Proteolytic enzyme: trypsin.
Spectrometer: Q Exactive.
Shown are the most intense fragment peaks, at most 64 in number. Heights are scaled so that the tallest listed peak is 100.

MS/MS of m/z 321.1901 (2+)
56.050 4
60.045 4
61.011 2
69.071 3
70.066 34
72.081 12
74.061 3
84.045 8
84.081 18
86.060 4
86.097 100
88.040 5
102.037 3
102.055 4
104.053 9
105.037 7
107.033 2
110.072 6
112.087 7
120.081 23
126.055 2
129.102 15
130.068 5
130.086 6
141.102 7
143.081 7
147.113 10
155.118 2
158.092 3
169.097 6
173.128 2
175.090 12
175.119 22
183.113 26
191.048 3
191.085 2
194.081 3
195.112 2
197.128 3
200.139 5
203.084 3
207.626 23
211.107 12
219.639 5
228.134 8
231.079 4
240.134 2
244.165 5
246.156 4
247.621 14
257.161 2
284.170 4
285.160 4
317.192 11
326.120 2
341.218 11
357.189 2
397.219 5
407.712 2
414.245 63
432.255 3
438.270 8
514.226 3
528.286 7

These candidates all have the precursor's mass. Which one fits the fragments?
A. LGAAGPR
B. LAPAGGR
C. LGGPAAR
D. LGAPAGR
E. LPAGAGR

LGGPAAR, listed as C.

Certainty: highly likely, 95%
Matched peaks: 86.097 [imm. L/I] | 414.245 [y4+] | 70.066 [imm. P] | 207.626 [y4++] | 175.119 [y1+] | 317.192 [y3+] | 228.134 [b3+] | 112.087 [imm. R-NH3] | 143.081 [int AA] | 528.286 [y6+] | 141.102 [int PA-CO] | 169.097 [int PA] | 397.219 [y4-NH3+] | 200.139 [a3+] | 246.156 [y2+] | 158.092 [y1-NH3+] | 240.134 [int PAA]